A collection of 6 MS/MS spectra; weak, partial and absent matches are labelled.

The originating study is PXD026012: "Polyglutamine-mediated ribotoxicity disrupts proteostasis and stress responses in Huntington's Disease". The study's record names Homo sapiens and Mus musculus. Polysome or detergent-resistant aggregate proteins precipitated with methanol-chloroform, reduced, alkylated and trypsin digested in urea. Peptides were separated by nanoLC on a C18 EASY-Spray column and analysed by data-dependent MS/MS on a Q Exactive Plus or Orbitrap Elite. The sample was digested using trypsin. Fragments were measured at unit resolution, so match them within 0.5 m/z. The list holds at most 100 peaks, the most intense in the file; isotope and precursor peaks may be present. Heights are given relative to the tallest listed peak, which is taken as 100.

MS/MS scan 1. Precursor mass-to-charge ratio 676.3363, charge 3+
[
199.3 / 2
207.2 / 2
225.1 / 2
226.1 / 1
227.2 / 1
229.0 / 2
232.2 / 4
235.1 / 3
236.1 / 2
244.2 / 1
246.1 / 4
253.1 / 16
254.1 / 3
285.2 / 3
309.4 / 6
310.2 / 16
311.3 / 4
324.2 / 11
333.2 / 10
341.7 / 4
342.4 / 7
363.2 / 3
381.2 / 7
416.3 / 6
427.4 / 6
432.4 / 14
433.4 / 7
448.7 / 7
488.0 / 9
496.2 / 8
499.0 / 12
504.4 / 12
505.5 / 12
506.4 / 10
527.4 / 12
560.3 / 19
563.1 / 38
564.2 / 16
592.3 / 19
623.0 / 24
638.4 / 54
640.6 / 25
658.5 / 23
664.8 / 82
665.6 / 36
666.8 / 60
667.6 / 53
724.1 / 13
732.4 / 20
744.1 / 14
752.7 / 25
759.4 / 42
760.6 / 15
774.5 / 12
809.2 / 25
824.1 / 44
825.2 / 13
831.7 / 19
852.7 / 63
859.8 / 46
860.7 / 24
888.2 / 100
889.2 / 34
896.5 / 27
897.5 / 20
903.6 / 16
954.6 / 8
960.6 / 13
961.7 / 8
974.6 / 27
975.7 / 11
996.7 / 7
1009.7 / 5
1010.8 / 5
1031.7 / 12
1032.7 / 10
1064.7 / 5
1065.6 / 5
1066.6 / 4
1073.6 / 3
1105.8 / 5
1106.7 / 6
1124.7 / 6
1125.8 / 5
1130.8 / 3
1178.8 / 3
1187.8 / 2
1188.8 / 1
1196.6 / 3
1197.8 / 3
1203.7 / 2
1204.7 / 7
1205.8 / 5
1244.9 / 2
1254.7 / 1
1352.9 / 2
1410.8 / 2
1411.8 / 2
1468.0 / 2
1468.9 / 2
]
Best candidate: DHASIQMNVAEVD(cam)KVTGR
Assignment confidence: tentative
Not ruled out: DHASIQM(cam)NVAEVDKVTGR (speculative); DHASIQMNVAEVDK(cam)VTGR (speculative)
Positional isomers that this scan does not fully resolve.
Marked peaks (first sequence):
* 888.2 = y16++
* 852.7 = y15++
* 638.4 = y17+++
* 809.2 = y14++
* 752.7 = y13++
* 623.0 = y11++
* 732.4 = y6
* 831.7 = y7
* 560.3 = y5
* 253.1 = b2
* 432.4 = y4
* 960.6 = y8
* 1031.7 = y9
* 499.0 = b9++
* 324.2 = b3
* 1032.7 = y9 iso1
* 333.2 = y3
* 961.7 = y8 iso1
* 996.7 = b9
* 416.3 = y7++
* 232.2 = y2
* 1196.6 = b11
* 1130.8 = y10
* 1197.8 = b11 iso1
* 235.1 = b2-H2O
* 225.1 = a2

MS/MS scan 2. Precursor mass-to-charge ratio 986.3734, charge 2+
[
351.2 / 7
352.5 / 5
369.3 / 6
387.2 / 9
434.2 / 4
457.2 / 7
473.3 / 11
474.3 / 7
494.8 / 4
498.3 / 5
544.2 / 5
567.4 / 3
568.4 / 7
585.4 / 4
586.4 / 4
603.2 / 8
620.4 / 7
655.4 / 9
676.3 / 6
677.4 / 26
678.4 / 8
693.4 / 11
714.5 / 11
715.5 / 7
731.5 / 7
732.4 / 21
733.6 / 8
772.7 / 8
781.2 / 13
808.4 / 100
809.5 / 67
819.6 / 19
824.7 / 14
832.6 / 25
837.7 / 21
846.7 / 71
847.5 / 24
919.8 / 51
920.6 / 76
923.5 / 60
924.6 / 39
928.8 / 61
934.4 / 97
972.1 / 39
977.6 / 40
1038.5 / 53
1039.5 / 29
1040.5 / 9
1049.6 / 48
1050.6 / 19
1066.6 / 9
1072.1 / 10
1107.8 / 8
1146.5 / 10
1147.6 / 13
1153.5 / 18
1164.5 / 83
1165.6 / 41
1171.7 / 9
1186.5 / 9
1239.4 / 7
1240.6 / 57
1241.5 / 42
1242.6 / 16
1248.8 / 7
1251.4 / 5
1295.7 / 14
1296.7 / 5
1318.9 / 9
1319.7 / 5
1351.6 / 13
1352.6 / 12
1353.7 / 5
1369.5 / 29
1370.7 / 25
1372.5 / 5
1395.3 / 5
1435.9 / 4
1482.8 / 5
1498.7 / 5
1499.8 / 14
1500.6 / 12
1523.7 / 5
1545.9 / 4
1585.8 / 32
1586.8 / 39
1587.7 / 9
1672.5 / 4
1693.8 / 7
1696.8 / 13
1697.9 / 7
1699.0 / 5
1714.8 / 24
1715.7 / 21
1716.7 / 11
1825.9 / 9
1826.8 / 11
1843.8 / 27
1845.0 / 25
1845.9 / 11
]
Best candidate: unknown

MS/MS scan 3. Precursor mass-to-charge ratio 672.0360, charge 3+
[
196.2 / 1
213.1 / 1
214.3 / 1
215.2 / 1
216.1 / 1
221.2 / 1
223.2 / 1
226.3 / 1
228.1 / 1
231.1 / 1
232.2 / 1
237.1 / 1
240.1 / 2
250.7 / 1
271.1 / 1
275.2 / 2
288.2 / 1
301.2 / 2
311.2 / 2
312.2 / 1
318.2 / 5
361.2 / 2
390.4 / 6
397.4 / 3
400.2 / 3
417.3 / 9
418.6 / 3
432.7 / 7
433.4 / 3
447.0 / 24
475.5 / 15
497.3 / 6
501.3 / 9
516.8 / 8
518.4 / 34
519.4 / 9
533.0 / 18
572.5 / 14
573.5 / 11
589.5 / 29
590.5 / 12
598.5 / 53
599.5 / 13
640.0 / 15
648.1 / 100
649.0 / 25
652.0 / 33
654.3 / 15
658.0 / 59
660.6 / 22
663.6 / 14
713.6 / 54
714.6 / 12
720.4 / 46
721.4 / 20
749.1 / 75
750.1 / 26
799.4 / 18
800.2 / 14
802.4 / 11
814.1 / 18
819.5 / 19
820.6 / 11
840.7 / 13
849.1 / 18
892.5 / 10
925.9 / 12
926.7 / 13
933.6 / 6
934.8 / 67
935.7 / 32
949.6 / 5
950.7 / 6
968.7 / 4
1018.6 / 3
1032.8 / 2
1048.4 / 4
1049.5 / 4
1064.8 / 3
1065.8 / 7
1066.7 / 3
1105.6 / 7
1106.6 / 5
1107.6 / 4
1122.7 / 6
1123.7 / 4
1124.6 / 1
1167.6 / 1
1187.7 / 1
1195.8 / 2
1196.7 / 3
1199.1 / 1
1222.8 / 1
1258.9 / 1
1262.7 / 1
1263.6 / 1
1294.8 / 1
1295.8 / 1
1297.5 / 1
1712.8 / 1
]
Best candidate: LNRLPAAGVGDMVMATVK(carb)K
Assignment confidence: good
Precursor error: -0.1 ppm
Protein: Large ribosomal subunit protein uL14 (RPL23, P62829)
Stretches of unproven order: L1-L4, P5-A7
Marked peaks:
* 648.1 = b13++
* 749.1 = b15++
* 934.8 = b18++
* 713.6 = b14++
* 598.5 = b12++
* 720.4 = y6
* 518.4 = y4
* 589.5 = y5
* 447.0 = b9++
* 721.4 = y6 iso1
* 819.5 = y7
* 533.0 = b11++
* 849.1 = b17++
* 799.4 = b16++
* 640.0 = y12++
* 475.5 = b10++
* 572.5 = y5-NH3
* 590.5 = y5 iso1
* 925.9 = b18-H2O++ or b18-NH3++
* 802.4 = y7-NH3
* 820.6 = y7 iso1
* 892.5 = b9
* 519.4 = y4 iso1
* 501.3 = y4-NH3
* 417.3 = y3
* 1105.6 = y10-NH3
* 1065.8 = y9
* 497.3 = b4
* 950.7 = y8
* 1122.7 = y10
* 933.6 = y8-NH3
* 318.2 = y2
* 1106.6 = y10-NH3 iso1
* 949.6 = b10
* 1123.7 = y10 iso1
* 1066.7 = y9 iso1
* 397.4 = b8++
* 1064.8 = b11
* 400.2 = y3-NH3
* 1195.8 = b12

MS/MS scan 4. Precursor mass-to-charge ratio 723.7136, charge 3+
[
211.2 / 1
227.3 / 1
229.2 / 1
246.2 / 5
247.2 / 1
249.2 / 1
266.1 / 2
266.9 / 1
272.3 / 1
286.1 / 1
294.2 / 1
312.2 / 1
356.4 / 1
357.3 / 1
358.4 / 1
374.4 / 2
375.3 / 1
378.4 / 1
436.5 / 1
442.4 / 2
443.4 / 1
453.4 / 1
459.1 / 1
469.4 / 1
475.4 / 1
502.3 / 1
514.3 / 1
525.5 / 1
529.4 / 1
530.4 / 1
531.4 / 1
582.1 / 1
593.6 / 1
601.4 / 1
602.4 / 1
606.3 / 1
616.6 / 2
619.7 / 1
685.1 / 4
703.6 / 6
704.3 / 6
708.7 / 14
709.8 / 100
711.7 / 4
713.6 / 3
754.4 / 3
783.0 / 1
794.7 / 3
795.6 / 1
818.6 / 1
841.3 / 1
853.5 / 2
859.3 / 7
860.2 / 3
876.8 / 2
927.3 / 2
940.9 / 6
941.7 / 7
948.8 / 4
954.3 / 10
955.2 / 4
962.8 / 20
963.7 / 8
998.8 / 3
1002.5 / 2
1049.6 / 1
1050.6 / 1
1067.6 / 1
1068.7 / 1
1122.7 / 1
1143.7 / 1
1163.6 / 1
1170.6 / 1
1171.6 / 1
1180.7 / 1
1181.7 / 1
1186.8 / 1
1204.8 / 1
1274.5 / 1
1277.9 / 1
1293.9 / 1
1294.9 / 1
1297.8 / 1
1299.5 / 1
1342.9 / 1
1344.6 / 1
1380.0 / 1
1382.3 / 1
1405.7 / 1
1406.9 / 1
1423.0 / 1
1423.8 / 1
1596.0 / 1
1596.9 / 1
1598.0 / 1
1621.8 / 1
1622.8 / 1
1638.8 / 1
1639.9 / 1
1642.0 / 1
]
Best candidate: (carb)-GPVREGDVLTLLESEREAR
Assignment confidence: speculative
Marked peaks:
* 962.8 = b17++
* 708.7 = y12++
* 246.2 = y2
* 754.4 = b7
* 794.7 = y14++
* 374.4 = y6++

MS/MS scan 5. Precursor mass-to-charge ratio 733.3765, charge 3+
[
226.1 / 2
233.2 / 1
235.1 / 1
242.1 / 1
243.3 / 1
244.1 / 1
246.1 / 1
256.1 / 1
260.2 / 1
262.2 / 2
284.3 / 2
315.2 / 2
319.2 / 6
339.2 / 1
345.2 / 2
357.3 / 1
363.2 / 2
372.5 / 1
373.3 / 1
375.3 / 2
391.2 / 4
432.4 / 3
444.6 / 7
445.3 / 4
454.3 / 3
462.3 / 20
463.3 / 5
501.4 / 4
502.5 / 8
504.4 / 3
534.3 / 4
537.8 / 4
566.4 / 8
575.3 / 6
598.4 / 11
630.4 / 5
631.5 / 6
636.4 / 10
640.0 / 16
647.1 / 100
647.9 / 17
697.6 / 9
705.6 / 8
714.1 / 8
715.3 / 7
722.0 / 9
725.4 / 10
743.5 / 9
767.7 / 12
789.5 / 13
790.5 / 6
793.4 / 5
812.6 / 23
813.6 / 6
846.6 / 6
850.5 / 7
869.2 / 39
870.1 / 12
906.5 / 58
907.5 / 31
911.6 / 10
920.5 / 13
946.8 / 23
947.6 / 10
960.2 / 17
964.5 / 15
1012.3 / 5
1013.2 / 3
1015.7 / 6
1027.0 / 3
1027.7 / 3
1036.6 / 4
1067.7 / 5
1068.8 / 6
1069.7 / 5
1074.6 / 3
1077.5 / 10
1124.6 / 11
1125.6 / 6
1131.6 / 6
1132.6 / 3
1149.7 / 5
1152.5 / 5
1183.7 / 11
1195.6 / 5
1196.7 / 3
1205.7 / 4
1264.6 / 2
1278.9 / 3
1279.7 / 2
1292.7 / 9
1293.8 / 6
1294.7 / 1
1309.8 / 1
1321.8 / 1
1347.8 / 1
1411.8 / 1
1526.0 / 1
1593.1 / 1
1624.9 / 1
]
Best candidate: (cam)-VRTDITYPAGFMDVISIDK
Assignment confidence: tentative
Not ruled out: VRTD(cam)ITYPAGFMDVISIDK (speculative)
Positional isomers that this scan does not fully resolve.
Marked peaks (first sequence):
* 647.1 = y12++
* 906.5 = b7
* 869.2 = b15++
* 907.5 = b7 iso1
* 812.6 = b14++
* 462.3 = y4
* 960.2 = b17-H2O++
* 640.0 = b11++
* 789.5 = y7
* 920.5 = y8
* 598.4 = y11++
* 1124.6 = y10
* 725.4 = b6-H2O
* 743.5 = b6
* 1292.7 = y12
* 502.5 = b8++
* 566.4 = b10++
* 705.6 = b12++
* 790.5 = y7 iso1
* 575.3 = y5
* 1293.8 = y12 iso1
* 1125.6 = y10 iso1
* 1131.6 = b10
* 1195.6 = y11
* 1067.7 = y9
* 463.3 = y4 iso1
* 445.3 = y4-NH3
* 501.4 = a4
* 537.8 = b9++
* 534.3 = y9++
* 1132.6 = b10 iso1
* 1074.6 = b9
* 1196.7 = y11 iso1
* 375.3 = y3
* 262.2 = y2

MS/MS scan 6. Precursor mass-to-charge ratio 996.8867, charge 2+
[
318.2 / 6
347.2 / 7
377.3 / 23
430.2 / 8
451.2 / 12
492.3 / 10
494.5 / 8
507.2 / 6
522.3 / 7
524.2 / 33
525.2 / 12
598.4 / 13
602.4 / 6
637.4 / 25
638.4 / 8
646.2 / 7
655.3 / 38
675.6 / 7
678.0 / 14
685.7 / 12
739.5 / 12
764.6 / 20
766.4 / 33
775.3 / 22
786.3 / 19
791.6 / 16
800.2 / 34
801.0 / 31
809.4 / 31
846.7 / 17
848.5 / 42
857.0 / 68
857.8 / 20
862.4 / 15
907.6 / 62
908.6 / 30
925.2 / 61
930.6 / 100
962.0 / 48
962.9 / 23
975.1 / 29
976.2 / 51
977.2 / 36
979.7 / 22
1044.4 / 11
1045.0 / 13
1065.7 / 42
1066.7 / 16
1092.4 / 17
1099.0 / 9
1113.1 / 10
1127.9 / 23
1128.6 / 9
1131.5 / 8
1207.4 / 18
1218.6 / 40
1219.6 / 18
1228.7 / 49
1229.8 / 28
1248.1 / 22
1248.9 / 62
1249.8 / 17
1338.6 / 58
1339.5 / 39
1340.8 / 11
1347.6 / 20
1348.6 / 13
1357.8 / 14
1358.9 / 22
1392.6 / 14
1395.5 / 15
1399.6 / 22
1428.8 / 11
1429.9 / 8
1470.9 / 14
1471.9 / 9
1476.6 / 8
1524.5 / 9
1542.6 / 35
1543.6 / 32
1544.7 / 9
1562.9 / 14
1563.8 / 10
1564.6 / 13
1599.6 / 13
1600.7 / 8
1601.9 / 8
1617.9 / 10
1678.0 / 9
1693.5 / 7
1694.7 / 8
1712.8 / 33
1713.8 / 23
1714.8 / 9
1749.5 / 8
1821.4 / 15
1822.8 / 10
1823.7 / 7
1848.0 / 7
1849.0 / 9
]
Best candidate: (carb)-KEESEESDDDMGFGLFD
Assignment confidence: fair
Not ruled out: K(carb)EESEESDDDMGFGLFD (speculative)
Positional isomers that this scan does not fully resolve.
Marked peaks (first sequence):
* 930.6 = b16++
* 857.0 = b15++
* 1338.6 = b11
* 1218.6 = y11
* 1339.5 = b11 iso1
* 655.3 = y6
* 1542.6 = b13
* 1712.8 = b15
* 1543.6 = b13 iso1
* 637.4 = y6-H2O
* 1713.8 = b15 iso1
* 775.3 = b6
* 1347.6 = y12
* 786.3 = y7
* 1207.4 = b10
* 1219.6 = y11 iso1
* 1092.4 = b9
* 1395.5 = b12
* 862.4 = b7
* 598.4 = y5
* 1599.6 = b14
* 1348.6 = y12 iso1
* 451.2 = y4
* 1524.5 = b13-H2O
* 1476.6 = y13
* 638.4 = y6-H2O iso1
* 1131.5 = y10
* 430.2 = b3
* 1600.7 = b14 iso1
* 646.2 = b5